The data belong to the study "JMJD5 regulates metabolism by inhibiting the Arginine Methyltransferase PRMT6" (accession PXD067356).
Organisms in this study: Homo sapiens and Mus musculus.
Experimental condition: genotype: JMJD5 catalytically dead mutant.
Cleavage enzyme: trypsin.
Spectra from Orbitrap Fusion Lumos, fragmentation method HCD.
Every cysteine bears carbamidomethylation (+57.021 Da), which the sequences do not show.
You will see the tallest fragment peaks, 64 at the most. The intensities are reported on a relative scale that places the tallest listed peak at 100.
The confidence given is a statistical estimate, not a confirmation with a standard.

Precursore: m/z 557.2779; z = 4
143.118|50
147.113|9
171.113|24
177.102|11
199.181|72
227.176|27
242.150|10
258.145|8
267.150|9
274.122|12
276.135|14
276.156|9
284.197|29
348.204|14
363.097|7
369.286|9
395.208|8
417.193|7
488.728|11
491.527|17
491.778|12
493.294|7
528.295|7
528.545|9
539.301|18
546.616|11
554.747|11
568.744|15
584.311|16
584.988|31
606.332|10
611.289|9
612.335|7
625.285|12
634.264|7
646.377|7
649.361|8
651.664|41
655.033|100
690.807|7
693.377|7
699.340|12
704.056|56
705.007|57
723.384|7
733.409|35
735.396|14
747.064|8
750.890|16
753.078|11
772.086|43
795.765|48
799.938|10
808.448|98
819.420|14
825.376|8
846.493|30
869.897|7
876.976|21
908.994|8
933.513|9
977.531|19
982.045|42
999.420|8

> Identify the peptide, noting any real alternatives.
LCSDIHDTLGHMLSSLAVEK (0.99)

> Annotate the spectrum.
y1 (147.113), y2-18 (258.145), b2 (274.122), y2 (276.156), int. LAV (284.197), int. CSD (363.097), b11^3+ (417.193), y15^3+ (546.616), y16^3+ (584.311), b11^2+ (625.285), y6 (646.377), y18^3+ (651.664), b12^2+ (690.807), y13^2+ (693.377), y19^3+ (705.007), y7 (733.409), y14^2+ (750.890), y15^2+ (819.420), b15-18^2+ (825.376), y8 (846.493), y9 (977.531)

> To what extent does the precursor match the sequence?
m/z (calc) = 557.2778; error = +0.2 ppm.

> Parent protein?
HEAT repeat-containing protein 5B (HEATR5B, Q9P2D3, Homo sapiens), residues 1165 to 1184 (other genes whose proteins hold it: 1).

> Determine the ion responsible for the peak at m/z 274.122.
At m/z 274.122 the ion is b2, which denotes the first 2 residues (LC), charge 1+.